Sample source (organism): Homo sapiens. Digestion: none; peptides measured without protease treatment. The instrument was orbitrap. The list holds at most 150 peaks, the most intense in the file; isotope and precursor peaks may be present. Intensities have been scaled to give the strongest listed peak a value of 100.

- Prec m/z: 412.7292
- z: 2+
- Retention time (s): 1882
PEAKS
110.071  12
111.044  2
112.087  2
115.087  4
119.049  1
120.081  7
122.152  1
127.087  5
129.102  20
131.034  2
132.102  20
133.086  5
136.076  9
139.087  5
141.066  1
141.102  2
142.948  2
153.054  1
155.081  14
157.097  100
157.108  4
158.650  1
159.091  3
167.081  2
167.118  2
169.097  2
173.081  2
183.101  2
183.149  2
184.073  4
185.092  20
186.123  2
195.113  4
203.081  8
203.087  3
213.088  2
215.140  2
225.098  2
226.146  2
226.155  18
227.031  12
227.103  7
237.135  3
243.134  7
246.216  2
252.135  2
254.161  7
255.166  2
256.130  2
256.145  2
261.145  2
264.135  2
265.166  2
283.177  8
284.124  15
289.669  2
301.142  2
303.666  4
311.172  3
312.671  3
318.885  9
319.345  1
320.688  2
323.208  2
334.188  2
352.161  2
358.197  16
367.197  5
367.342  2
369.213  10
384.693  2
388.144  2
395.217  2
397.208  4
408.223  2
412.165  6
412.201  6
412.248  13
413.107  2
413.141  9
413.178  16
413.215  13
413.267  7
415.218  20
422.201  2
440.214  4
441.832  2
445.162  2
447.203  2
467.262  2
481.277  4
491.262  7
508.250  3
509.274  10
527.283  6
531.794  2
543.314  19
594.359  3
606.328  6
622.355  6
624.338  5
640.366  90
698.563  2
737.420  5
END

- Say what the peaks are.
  [(127.087, "internal-GP-CO"), (132.102, "y1"), (155.081, "internal-GP"), (157.097, "a2"), (167.081, "b2-H2O"), (167.118, "internal-PP-CO"), (185.092, "b2"), (186.123, "internal-KG"), (195.113, "internal-PP"), (226.155, "internal-PK"), (227.103, "internal-PE"), (243.134, "y2-H2O"), (261.145, "y2"), (264.135, "b3-H2O"), (283.177, "internal-PKG"), (284.124, "internal-GPE"), (320.688, "y6²⁺"), (323.208, "internal-PPK"), (358.197, "y3"), (369.213, "y7²⁺"), (397.208, "y4-H2O"), (415.218, "y4"), (467.262, "b5"), (509.274, "internal-PKGPE"), (543.314, "y5"), (606.328, "internal-PPKGPE"), (622.355, "y6-H2O"), (640.366, "y6"), (737.420, "y7")]

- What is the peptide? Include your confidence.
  {"SPPKGPEL": 0.99}

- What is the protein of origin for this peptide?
  ADP-ribosylation factor-binding protein GGA3 (GGA3, Q9NZ52), residues 572 to 579.